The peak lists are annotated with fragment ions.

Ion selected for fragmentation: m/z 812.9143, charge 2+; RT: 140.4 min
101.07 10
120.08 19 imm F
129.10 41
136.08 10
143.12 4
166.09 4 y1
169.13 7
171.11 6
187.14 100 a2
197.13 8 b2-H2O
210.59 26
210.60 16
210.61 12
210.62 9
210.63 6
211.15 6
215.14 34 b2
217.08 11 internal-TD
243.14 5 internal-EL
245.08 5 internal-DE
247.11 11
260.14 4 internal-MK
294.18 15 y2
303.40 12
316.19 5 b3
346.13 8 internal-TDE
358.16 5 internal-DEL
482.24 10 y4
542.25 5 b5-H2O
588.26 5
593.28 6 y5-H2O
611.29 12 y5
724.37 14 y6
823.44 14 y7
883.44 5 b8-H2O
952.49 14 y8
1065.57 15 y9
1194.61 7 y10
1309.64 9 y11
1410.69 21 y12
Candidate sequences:
1) TLTDELEVIEGMKF (99%)
Modifications: none
Elemental formula: C72H117N15O25S
Mass error: +4.6 ppm
Matched intensity: 66%
Cleavages seen: 11 of 13
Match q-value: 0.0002
Protein's organism: Drosophila melanogaster
Precursor neutral mass: 1623.814 Da
Specificity: one end was not made by the enzyme
Stretches of unproven order: T1-L2, G11-M12

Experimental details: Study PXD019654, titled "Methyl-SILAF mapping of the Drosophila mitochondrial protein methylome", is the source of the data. Origin (species): Drosophila melanogaster. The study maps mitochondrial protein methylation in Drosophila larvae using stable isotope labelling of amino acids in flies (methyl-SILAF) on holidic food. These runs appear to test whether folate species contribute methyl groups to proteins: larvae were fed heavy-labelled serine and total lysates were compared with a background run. Cleavage enzyme: trypsin. The technique used to fragment the peptides was HCD.